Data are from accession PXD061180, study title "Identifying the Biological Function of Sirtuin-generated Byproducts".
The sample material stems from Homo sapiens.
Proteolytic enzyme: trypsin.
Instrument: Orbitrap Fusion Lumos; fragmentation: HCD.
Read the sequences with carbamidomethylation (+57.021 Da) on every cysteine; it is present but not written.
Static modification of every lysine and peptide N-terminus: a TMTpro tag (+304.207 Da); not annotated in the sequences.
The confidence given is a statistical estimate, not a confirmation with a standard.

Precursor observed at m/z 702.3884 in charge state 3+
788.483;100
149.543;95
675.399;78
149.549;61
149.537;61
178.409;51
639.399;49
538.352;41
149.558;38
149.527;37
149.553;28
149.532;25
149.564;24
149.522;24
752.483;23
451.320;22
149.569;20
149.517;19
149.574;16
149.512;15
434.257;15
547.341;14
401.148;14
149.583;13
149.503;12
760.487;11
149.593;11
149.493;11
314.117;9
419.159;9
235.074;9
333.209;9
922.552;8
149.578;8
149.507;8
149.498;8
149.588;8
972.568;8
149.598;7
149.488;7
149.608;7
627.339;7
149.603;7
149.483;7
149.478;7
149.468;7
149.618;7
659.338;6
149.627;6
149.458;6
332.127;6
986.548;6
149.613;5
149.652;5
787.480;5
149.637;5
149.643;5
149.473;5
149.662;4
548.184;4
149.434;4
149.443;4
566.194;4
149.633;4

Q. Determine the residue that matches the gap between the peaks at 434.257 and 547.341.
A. Taking the difference yields 113.084, in agreement with leucine or isoleucine (L/I), residue mass 113.084.

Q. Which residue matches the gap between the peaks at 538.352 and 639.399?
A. Spacing 101.047 -> threonine (T), residue mass 101.048.

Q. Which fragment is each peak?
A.
y1: 451.320
y2: 538.352
y3: 639.399
y4: 752.483
y6: 986.548
y9++: 659.338
b1: 434.257
b2: 547.341
b3: 675.399
b4: 788.483
b6: 972.568
y6-CH4SO: 922.552
y9-CH4SO++: 627.339
a4: 760.487
internal-PSM(ox)-H2O: 314.117
internal-PSM(ox): 332.127
internal-PSM(ox)S: 419.159
internal-PSM(ox)SM(ox): 566.194

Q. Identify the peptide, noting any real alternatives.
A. {"ELQLPSM(ox)SM(ox)LTSK": 0.99}